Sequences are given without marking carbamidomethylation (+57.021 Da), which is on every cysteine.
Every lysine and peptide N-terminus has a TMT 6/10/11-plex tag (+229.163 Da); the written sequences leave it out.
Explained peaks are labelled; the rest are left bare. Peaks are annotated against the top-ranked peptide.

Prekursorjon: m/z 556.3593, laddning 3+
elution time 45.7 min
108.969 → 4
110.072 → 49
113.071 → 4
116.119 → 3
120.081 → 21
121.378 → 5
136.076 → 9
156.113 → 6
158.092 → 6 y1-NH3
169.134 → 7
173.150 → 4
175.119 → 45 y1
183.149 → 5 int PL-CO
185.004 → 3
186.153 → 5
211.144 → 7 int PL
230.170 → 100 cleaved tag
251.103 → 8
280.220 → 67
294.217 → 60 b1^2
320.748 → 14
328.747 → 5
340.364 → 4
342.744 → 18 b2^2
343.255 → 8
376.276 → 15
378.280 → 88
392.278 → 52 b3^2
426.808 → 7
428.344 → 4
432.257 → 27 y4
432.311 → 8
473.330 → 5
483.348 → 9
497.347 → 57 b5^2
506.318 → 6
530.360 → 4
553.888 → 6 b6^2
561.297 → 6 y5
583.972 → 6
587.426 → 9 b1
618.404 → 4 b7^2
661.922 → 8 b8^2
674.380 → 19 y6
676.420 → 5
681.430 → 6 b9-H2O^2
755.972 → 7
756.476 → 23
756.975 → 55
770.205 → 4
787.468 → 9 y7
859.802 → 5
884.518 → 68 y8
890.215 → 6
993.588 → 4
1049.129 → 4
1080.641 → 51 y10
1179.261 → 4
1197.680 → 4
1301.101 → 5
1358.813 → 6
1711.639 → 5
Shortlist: {"KPVPLIESGIR": "99%"}
Mods: only the fixed ones | Formula: C71[13C]8H137N17[15N]2O19 | Matched intensity: 52% | Bond coverage: 9 of 10 | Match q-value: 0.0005

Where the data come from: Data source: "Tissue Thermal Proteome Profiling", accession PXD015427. The sample was obtained from Rattus norvegicus. Proteolysis: trypsin. The measurements used Q Exactive as the mass spectrometer and HCD for fragmentation.